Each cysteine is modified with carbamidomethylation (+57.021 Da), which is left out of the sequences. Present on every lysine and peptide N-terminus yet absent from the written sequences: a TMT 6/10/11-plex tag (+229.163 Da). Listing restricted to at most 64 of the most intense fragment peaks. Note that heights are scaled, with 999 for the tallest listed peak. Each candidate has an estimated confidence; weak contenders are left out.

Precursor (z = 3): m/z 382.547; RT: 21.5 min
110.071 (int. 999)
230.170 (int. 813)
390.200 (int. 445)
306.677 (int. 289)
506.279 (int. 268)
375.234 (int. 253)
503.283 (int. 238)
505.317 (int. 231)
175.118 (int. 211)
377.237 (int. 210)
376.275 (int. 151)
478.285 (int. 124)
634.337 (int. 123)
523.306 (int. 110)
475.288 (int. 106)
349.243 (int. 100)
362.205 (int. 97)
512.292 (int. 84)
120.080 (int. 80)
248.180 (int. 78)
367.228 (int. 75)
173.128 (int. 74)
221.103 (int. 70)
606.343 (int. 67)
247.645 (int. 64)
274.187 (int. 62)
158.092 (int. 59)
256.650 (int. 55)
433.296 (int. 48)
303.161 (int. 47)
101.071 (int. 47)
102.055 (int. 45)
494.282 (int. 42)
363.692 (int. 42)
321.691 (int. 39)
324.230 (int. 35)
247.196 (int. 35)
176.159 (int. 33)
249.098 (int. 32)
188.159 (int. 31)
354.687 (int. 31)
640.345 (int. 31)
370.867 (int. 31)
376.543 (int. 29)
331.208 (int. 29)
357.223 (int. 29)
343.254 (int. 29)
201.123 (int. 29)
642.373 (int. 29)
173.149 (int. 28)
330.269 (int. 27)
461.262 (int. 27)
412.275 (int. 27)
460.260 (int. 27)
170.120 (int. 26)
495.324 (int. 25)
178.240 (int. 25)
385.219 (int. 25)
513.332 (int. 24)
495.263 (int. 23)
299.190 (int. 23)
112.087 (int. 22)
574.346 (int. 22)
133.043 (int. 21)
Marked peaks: 175.118 = y1 +R, 274.187 = y2 +V, 375.234 = y3 +T, 512.292 = y4 +H, 256.650 = y4^2, 640.345 = y5 +Q, 377.237 = b1 +F, 506.279 = b2 +E, 634.337 = b3 +Q, 158.092 = y1-17, 357.223 = y3-18, 494.282 = y4-18, 495.263 = y4-17, 247.645 = y4-18^2, 349.243 = a1, 478.285 = a2, 606.343 = a3, 376.543 = precursor-18^3, 173.128 = int. TV-28, 201.123 = int. TV, 101.071 = Q immonium, 102.055 = E immonium, 110.071 = H immonium, 112.087 = R-17 immonium, 120.080 = F immonium, 230.170 = tag ion
Sequence: FEQHTVR (confidence 99%)
PTMs: only the fixed ones
Elemental formula: C48[13C]4H81N14[15N]O14
Explained intensity: 59%
Bonds covered: 6 of 6
Measured neutral mass: 1144.619 Da

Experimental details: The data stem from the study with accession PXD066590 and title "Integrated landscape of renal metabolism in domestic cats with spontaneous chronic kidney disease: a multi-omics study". Sample source (organism): Felis catus. Experimental condition: material: kidney cortex. The protein sample was treated with trypsin for digestion. The measurements were made on Orbitrap Fusion Lumos.